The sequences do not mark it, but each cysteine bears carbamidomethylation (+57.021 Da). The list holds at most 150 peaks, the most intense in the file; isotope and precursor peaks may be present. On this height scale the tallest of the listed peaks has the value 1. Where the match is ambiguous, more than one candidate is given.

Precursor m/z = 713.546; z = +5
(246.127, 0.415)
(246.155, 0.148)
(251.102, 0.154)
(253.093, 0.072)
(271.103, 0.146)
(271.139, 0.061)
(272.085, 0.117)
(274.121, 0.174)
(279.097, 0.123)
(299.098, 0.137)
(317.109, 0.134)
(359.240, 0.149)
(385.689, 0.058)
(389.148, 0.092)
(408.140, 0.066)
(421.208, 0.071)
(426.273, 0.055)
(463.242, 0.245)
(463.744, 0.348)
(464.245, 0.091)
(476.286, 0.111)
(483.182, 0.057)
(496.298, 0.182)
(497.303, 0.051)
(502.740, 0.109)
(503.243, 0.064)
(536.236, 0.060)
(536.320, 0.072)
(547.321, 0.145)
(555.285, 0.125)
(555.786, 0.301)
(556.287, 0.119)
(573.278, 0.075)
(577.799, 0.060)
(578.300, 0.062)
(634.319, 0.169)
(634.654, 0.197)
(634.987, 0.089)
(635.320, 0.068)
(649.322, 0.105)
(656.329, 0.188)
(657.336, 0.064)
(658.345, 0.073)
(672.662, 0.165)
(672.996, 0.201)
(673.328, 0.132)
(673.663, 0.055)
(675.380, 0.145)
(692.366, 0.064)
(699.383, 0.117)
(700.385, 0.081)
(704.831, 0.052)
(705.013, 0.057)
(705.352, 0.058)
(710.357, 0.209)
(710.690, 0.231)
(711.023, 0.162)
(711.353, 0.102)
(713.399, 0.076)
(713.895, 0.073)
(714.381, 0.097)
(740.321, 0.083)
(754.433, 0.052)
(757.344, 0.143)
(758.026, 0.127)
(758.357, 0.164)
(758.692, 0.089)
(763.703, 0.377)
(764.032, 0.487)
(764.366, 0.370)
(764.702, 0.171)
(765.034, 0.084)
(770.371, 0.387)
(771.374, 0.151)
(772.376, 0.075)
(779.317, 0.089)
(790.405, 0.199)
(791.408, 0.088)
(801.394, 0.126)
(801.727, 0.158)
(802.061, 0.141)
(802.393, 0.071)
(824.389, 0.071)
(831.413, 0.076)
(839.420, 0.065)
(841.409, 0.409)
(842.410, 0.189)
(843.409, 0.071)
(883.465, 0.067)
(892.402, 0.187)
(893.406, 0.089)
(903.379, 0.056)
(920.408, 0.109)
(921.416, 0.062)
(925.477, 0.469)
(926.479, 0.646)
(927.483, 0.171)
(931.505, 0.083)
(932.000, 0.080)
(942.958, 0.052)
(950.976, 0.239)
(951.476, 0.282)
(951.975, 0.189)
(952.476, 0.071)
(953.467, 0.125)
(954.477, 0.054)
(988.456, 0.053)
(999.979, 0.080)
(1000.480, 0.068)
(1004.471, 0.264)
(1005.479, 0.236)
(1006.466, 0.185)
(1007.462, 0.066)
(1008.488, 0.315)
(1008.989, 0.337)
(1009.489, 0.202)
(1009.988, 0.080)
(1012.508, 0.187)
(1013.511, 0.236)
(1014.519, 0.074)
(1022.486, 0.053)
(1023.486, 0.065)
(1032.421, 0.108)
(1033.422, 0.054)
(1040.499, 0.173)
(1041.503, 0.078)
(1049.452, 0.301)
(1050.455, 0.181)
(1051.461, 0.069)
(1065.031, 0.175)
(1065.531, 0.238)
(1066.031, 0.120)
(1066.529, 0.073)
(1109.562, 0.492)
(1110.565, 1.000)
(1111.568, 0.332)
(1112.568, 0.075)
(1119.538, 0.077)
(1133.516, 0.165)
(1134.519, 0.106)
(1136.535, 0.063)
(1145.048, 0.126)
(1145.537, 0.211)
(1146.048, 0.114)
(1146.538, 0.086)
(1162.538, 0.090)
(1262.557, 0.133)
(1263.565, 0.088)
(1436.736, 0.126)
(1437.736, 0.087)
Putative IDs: {"(+43.01)-NLNEKDYELLCLDGTRKPVEEYANCHLAR": "very high"}
PTMs: carbamylation on the N-terminus
Molecular formula: C151H239N45O51S2
From protein: Serotransferrin (TF, P02787)
Protein positions: 572-600
Neutral mass: 3562.694 Da
Order not shown by the fragments: N1-L2, N3-D6, G14-V19, A28-R29
Matched peaks: 246.155 -> y2, 271.139 -> b2, 359.240 -> y3, 385.689 -> y6++, 389.148 -> int(CLD), 408.140 -> int(DYE), 421.208 -> y7++, 496.298 -> y4, 497.303 -> y4 isotope, 502.740 -> y8++, 503.243 -> y8++ isotope, 536.236 -> int(EKDY), 634.319 -> y16+++, 634.654 -> y16+++ isotope, 634.987 -> y16+++ 2nd isotope, 635.320 -> y16+++ 3rd isotope, 656.329 -> y5, 657.336 -> y5 isotope, 672.662 -> y17+++, 672.996 -> y17+++ isotope, 673.328 -> y17+++ 2nd isotope, 673.663 -> y17+++ 3rd isotope, 710.357 -> y18+++, 710.690 -> y18+++ isotope, 711.023 -> y18+++ 2nd isotope, 711.353 -> y18+++ 3rd isotope, 740.321 -> b6-NH3, 757.344 -> b6, 763.703 -> y19+++, 764.032 -> y19+++ isotope, 764.366 -> y19+++ 2nd isotope, 764.702 -> y19+++ 3rd isotope, 770.371 -> y6, 771.374 -> y6 isotope, 772.376 -> y6 2nd isotope, 801.394 -> y20+++, 801.727 -> y20+++ isotope, 802.061 -> y20+++ 2nd isotope, 802.393 -> y20+++ 3rd isotope, 824.389 -> y7-NH3, 841.409 -> y7, 842.410 -> y7 isotope, 843.409 -> y7 2nd isotope, 903.379 -> b7-NH3, 920.408 -> b7, 921.416 -> b7 isotope, 950.976 -> y16++, 951.476 -> y16++ isotope, 951.975 -> y16++ 2nd isotope, 952.476 -> y16++ 3rd isotope, 999.979 -> y17-NH3++, 1000.480 -> y17-NH3++ isotope, 1004.471 -> y8, 1005.479 -> y8 isotope, 1008.488 -> y17++, 1008.989 -> y17++ isotope, 1009.489 -> y17++ 2nd isotope, 1009.988 -> y17++ 3rd isotope, 1032.421 -> b8-NH3, 1033.422 -> b8-NH3 isotope, 1049.452 -> b8, 1050.455 -> b8 isotope, 1051.461 -> b8 2nd isotope, 1065.031 -> y18++, 1065.531 -> y18++ isotope, 1066.031 -> y18++ 2nd isotope, 1066.529 -> y18++ 3rd isotope, 1133.516 -> y9, 1134.519 -> y9 isotope, 1136.535 -> y19-NH3++, 1145.048 -> y19++, 1162.538 -> b9, 1262.557 -> y10, 1263.565 -> y10 isotope

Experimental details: Sample origin: Homo sapiens. Recorded for this sample: material: lung tissue; clinical group: adjacent non-tumor lung; method: label-free LC-MS/MS, Q Exactive, basic reversed-phase fractionation; fraction: bRPLC fraction 11. Cleaved with trypsin. Fragmentation was carried out by HCD.